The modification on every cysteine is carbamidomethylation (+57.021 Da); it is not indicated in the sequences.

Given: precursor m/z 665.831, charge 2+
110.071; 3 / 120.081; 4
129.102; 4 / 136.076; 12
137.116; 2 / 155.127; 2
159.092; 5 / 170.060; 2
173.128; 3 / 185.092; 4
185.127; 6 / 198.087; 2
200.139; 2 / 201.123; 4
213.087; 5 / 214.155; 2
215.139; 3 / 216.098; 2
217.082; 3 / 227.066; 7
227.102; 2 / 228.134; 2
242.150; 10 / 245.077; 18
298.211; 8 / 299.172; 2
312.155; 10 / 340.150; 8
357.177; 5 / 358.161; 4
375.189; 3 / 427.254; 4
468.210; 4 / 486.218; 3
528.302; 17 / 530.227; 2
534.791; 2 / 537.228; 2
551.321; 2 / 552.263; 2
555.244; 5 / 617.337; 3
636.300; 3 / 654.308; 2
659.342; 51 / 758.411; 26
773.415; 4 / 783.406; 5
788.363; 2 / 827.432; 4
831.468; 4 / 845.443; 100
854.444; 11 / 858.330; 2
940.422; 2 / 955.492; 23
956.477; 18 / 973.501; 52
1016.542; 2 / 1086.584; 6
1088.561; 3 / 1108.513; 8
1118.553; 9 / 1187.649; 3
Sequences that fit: {"EDIQSVMTEIR[Label:13C(6)15N(4)]": "99%"}
Modifications: a heavy SILAC label on R11; Molecular formula: C48[13C]6H93N11[15N]4O21S; Explained intensity: 73%; Backbone bonds with an ion: 9 of 10; Organism: Homo sapiens; Precursor neutral mass: 1329.647 Da; Order not fixed by the main ion series: E1-D2
Ions assigned: [(185.127, "y1"), (198.087, "internal QS-H2O"), (214.155, "internal IQ-CO"), (216.098, "internal QS"), (217.082, "a2"), (227.066, "b2-H2O"), (242.150, "internal IQ"), (245.077, "b2"), (298.211, "y2"), (340.150, "b3-H2O"), (357.177, "internal DIQ"), (358.161, "b3"), (427.254, "y3"), (468.210, "b4-H2O"), (486.218, "b4"), (528.302, "y4"), (534.791, "y9-H2O++"), (555.244, "b5-H2O"), (654.308, "b6-H2O"), (659.342, "y5"), (758.411, "y6"), (827.432, "y7-H2O"), (845.443, "y7"), (955.492, "y8-H2O"), (956.477, "y8-NH3"), (973.501, "y8"), (1086.584, "y9")]

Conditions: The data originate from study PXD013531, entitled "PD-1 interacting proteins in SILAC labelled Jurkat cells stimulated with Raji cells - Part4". Sample: Homo sapiens. Conditions of this sample: strain: Jurkat T cells with heavy-labelled Raji B cells; material: PD-1-OST affinity-purified complexes from cell lysate; extract: Strep-Tactin affinity purification. Enzymatic digestion was performed using trypsin. Instrument for these spectra: Orbitrap Fusion Lumos. Processing: isotope clusters collapsed and converted to charge 1; other peaks left as measured.